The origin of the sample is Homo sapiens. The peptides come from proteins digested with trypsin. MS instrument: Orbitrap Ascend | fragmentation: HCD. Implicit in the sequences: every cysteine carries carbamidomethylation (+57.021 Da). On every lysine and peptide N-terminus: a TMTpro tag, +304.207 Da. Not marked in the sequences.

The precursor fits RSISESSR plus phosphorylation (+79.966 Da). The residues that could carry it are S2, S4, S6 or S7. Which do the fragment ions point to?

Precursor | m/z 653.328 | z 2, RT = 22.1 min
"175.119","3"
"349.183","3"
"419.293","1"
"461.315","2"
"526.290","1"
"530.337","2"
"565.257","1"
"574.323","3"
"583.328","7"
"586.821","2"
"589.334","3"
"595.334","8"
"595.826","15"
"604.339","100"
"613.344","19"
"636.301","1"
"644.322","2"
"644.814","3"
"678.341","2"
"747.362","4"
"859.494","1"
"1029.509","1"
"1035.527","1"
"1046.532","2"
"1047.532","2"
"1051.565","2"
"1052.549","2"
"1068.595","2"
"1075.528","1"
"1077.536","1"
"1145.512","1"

The site of modification is S2; the peptide is RS(+79.97)ISESSR. ion(s): y5 at 565.257 and y6 at 678.341 | fits: S2 | does not fit: S4. Ion(s) y3 at 349.183, y5 at 565.257 and y6 at 678.341: match for S2, no match for S6. Localization to S2 is in line with y3 at 349.183, y5 at 565.257 and y6 at 678.341; localization to S7 is not.

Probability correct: 0.99
What each peak is: precursor-H3PO4 2+ 604.34 | y7-H3PO4 747.36 | y3 349.18 | y1 175.12 | precursor-NH3 2+ 644.81 | precursor-H2O 2+ 644.32 | y6 678.34 | b2-H3PO4 530.34 | b1 461.32 | b5-H3PO4 859.49 | y5 565.26